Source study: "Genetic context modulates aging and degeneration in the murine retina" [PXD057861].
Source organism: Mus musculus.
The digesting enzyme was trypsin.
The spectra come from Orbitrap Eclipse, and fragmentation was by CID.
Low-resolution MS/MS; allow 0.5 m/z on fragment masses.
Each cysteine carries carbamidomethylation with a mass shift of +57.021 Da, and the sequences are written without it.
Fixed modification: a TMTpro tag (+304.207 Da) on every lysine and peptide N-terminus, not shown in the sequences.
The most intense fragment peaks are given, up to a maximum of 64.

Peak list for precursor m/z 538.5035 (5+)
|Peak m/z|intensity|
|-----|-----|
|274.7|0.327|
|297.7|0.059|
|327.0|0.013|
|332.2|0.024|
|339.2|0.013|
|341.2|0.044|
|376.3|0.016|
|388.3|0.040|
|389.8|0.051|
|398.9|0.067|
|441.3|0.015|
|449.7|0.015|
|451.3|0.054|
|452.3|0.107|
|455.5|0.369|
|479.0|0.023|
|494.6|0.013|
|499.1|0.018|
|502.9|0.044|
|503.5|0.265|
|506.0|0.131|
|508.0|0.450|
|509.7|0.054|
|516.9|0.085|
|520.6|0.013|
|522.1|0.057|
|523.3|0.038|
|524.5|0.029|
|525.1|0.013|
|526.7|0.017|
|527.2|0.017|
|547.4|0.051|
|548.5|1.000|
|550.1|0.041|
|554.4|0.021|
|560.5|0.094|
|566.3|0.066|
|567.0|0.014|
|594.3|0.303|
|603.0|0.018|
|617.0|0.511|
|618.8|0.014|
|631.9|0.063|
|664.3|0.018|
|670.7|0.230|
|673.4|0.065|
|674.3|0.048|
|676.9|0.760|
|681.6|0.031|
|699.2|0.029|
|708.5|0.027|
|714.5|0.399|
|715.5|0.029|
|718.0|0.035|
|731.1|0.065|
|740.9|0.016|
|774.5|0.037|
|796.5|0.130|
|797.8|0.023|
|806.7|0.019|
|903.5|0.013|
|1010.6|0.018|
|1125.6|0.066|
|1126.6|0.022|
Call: AFASDITDPEEDKIPK
Posterior probability: 0.99
Mods: only the fixed ones
Elemental formula: C102[13C]21H197N21[15N]6O38
Calculated mass: 2687.4839 Da
Mass error: -1.1 ppm
Share of listed intensity explained: 38%
Backbone bonds with an ion: 8 of 15
Protein's organism: Mus musculus
Neutral mass: 2687.481 Da
Order taken from the database: A1-F2, A3-S4, P9-I14
Peak assignments:
  274.7 y2++
  451.3 y1
  455.5 b6++
  506.0 b7++
  523.3 b2
  548.5 y2
  560.5 y9+++
  594.3 b3 or y10+++
  681.6 b4
  796.5 b5
  1125.6 b8
  1126.6 b8 iso1